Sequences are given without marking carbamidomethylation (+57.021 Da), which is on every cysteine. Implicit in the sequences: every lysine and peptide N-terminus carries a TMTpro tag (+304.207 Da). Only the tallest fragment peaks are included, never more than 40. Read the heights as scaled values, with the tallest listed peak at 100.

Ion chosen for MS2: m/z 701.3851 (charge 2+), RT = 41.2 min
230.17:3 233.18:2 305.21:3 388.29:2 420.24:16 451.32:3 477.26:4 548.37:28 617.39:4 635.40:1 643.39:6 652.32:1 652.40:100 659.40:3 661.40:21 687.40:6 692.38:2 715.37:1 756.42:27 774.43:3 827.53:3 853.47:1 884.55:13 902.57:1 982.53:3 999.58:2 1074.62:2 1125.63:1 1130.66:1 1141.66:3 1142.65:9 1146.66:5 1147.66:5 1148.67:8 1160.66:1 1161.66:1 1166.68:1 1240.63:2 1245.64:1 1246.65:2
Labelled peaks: y1 +K = 451.32 | y2 +P = 548.37 | y3 +S(ph) = 715.37 | y6 +GPI = 982.53 | b1 +D = 420.24 | b2 +G = 477.26 | b4 +PI = 687.40 | y3-H3PO4 = 617.39 | y5-H3PO4 = 827.53 | y6-H3PO4 = 884.55 | b5-H3PO4 = 756.42 | b6-H3PO4 = 853.47 | a4 = 659.40 | p-H3PO4++ = 652.40 | p-H2O++ = 692.38 | whole tag = 305.21
Ranking:
1) DGPIS(ph)PK	99%
Calculated mass: 1400.7562 Da
Precursor mass error: -0.4 ppm
Source protein: PH-interacting protein (PHIP, Q8WWQ0)
Precursor neutral mass: 1400.756 Da
Residues the ladder does not order: P3-I4

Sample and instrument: organism=Homo sapiens. Experimental condition: run type: fraction series; extract: Fe-NTA phosphopeptide enrichment; fraction: 16. Digested with trypsin. Precursors were fragmented using HCD; instrument: Orbitrap Ascend.